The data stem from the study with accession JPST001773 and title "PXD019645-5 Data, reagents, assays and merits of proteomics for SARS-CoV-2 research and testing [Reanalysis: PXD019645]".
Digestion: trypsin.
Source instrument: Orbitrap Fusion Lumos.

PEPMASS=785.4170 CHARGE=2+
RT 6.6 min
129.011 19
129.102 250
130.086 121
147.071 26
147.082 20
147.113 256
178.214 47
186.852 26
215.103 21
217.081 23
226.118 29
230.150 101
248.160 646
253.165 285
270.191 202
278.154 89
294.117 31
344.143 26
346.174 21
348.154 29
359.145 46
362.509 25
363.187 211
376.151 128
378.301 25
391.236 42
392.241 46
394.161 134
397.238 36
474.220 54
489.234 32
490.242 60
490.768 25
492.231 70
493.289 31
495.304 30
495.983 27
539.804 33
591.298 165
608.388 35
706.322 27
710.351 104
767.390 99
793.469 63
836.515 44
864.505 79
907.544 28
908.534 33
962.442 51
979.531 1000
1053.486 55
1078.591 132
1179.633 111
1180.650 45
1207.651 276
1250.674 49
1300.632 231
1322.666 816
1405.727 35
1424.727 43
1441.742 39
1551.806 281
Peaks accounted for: 147.113 is y1+ +K; 248.160 is y2+ +T; 363.187 is y3+ +D; 492.231 is y4+ +E; 591.298 is y5+ +V; 706.322 is y6+ +D; 962.442 is y10+; 1300.632 is y14+; 270.191 is b2+ +LR; 495.304 is b5+ +PGA; 608.388 is b6+ +L; 793.469 is b9+ +GGA; 397.238 is b9++; 864.505 is b10+ +A; 979.531 is b11+ +D; 1078.591 is b12+ +V; 539.804 is b12++; 1207.651 is b13+ +E; 1322.666 is b14+ +D; 129.102 is y1-H2O+; 130.086 is y1-NH3+; 230.150 is y2-H2O+; 474.220 is y4-H2O+; 253.165 is b2-NH3+; 836.515 is a10+; 215.103 is internal-DV; 217.081 is internal-DT; 226.118 is internal-PGA; 344.143 is internal-DVE
Ranking:
#1 LRPGALGGAADVEDTK (99%)
PTMs: none | Calculated monoisotopic mass: 1568.8158 Da | Matched intensity: 74% | Backbone bonds with an ion: 10 of 15 | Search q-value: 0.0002 | Observed mass: 1568.819 Da